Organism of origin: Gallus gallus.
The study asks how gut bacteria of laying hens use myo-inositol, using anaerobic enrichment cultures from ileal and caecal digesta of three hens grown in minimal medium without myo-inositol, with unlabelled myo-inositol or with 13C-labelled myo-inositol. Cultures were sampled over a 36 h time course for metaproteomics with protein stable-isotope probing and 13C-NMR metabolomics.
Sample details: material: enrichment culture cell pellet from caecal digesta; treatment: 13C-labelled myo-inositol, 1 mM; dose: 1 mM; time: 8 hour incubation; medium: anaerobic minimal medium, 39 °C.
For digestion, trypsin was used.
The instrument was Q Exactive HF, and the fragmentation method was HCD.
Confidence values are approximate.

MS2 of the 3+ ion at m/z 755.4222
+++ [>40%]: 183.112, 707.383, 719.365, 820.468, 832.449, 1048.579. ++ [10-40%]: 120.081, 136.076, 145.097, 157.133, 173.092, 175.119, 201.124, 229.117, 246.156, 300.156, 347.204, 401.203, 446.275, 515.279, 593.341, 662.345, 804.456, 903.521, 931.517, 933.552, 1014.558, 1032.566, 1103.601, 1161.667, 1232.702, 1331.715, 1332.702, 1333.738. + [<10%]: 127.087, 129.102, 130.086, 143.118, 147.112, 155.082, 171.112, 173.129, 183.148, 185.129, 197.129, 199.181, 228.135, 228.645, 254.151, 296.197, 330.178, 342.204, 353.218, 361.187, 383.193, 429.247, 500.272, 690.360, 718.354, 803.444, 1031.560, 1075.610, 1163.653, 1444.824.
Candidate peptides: {"RQMVFGIVTAIDLLNFVTAR": "near certain, 99%"}
PTMs: none | Chemical formula: C103H170N28O27S | Monoisotopic mass: 2263.2511 Da | Intensity explained: 90% | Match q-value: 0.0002 | Species: Gallus gallus
Peaks accounted for: imm(F) (120.081), internal GI-CO (143.118), internal TA-CO (145.097), internal TA-H2O (155.082), internal AI-CO (157.133), internal GI (171.112), internal TA (173.092), internal VT-CO (173.129), y_1 (175.119), internal VT-H2O (183.112), internal AI (185.129), internal VT (201.124), internal LN (228.135), internal ID (229.117), y_2 (246.156), internal AID (300.156), y_3-NH3 (330.178), internal IDL (342.204), y_3 (347.204), internal NFV (361.187), internal TAID (401.203), y_4-NH3 (429.247), y_4 (446.275), b_4 (515.279), y_5 (593.341), b_5 (662.345), y_6-NH3 (690.360), y_6 (707.383), b_6 (719.365), y_7-NH3 (803.444), a_7 (804.456), y_7 (820.468), b_7 (832.449), a_8 (903.521), b_8 (931.517), y_8 (933.552), b_9-H2O (1014.558), y_9-NH3 (1031.560), b_9 (1032.566), y_9 (1048.579), a_10 (1075.610), b_10 (1103.601), y_10 (1161.667), y_11 (1232.702), b_12 (1331.715), y_12 (1333.738)